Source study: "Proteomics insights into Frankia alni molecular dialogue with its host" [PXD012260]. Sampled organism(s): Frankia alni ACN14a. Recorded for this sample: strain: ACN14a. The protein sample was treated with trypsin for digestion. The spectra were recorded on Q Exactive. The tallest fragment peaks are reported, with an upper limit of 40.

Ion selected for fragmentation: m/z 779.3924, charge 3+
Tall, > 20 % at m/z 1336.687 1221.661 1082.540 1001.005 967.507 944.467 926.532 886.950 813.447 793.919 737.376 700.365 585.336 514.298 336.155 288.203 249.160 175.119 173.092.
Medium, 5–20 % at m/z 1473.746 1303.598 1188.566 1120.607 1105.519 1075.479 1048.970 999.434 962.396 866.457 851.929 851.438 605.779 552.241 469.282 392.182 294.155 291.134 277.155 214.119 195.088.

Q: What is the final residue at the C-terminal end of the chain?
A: R, that is, arginine.

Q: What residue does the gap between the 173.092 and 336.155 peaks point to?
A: The peaks are 163.063 apart, matching tyrosine (Y) with residue mass 163.063.

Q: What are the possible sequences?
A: TAYIDADLHDTGHILDAPELR (99%)

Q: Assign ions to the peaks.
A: 585.336 = y5, 944.467 = y17(2+), 813.447 = y7, 336.155 = b3, 173.092 = b2, 1001.005 = y18(2+), 249.160 = internal-YI-CO, 700.365 = y6, 737.376 = y13(2+), 288.203 = y2, 793.919 = y14(2+), 926.532 = y8, 514.298 = y4, 1221.661 = y11, 1336.687 = y12, 886.950 = y16(2+), 175.119 = y1, 1082.540 = y19(2+), 195.088 = internal-GH, 1120.607 = y10, 851.438 = y15(2+), 1473.746 = y13, 277.155 = internal-YI, 392.182 = internal-YID

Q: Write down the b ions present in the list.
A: b2 and b3.

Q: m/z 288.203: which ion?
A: Assignment for m/z 288.203: y2, i.e. the last 2 residues (LR), charge 1+.

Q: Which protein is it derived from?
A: Methyltransferase (FRAAL1391, Q0RQX3), residues 107 to 127.

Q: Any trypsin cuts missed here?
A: Count: 0.